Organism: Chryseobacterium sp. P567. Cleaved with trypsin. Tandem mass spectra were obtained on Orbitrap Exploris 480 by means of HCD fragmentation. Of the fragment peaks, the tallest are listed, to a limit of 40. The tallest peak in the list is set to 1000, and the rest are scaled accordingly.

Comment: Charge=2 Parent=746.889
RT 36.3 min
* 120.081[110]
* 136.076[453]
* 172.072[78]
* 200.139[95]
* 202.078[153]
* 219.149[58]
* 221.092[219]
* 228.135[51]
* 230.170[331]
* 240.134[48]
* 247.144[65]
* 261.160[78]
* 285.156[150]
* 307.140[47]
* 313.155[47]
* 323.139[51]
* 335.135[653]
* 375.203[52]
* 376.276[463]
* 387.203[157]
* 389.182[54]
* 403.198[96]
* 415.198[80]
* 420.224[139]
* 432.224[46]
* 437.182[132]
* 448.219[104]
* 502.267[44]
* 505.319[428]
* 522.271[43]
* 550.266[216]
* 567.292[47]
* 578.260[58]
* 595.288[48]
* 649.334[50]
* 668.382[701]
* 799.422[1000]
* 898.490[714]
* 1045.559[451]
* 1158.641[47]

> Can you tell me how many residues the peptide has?
Residues: 10.

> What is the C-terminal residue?
Lysine, symbol K.

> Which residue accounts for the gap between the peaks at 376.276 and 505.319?
The distance between the peaks is 129.043, which fits the residue mass of glutamate (E), 129.043.

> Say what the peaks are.
y1 +K[+229.1629] = 376.276, y2 +E = 505.319, y3 +Y = 668.382, y4 +M = 799.422, y5 +V = 898.490, y6 +F = 1045.559, y7 +L = 1158.641, b2 +YG = 221.092, b3 +N = 335.135, b4 +L = 448.219, b5 +F = 595.288, b5-NH3 = 578.260, a3 = 307.140, a4 = 420.224, a5 = 567.292, int(GN) = 172.072, int(NL-CO) = 200.139, int(FV-CO) = 219.149, int(NL) = 228.135, int(FV) = 247.144, int(LF) = 261.160, int(GNL) = 285.156, int(NLF) = 375.203, int(GNLF) = 432.224, F immonium = 120.081, Y immonium = 136.076, tag ion = 230.170

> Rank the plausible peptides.
- YGNLFVMYEK[+229.1629], probability 0.99

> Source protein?
succinate dehydrogenase (EG352_12545, A0AAD0YW49, Chryseobacterium indologenes), residues 405 to 414; number of other genes with the same peptide: 4.

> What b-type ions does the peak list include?
b2, b3, b4 and b5.

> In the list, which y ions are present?
y1, y2, y3, y4, y5, y6 and y7.

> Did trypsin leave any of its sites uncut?
The peptide contains none.